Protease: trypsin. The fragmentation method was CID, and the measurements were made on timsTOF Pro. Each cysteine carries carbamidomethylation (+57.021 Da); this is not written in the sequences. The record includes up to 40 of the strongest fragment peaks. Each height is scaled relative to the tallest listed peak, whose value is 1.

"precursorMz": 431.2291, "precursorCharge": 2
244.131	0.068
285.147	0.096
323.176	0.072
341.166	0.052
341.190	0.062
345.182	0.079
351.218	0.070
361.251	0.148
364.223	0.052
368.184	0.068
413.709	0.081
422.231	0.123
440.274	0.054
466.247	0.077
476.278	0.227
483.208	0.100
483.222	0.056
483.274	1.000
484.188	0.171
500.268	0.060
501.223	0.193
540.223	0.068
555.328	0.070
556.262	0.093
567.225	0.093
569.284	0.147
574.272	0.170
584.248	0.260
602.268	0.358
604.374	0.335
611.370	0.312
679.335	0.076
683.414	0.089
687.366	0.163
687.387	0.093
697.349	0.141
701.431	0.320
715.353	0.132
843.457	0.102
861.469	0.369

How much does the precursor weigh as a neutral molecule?
Subtract 1.00728 from the m/z and multiply the result by 2: 860.444 Da.

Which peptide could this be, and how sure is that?
CPKDTLK - 0.99

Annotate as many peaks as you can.
int KD (244.131), int PKD (341.190), int KDT (345.182), y6++ (351.218), y3+ (361.251), b3-H2O+ (368.184), precursor-H2O++ (422.231), y4+ (476.278), b4-H2O+ (483.208), b4-NH3+ (484.188), b4+ (501.223), a5+ (574.272), b5+ (602.268), y5+ (604.374), y6-H2O+ (683.414), b6-H2O+ (697.349), y6+ (701.431), b6+ (715.353)

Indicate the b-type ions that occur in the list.
b4, b5 and b6.

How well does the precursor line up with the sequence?
Theory gives m/z 431.2286; the error is then +1.2 ppm.

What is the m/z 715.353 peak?
The peak at m/z 715.353 belongs to b6+, i.e. the first 6 residues (CPKDTL), charge 1+.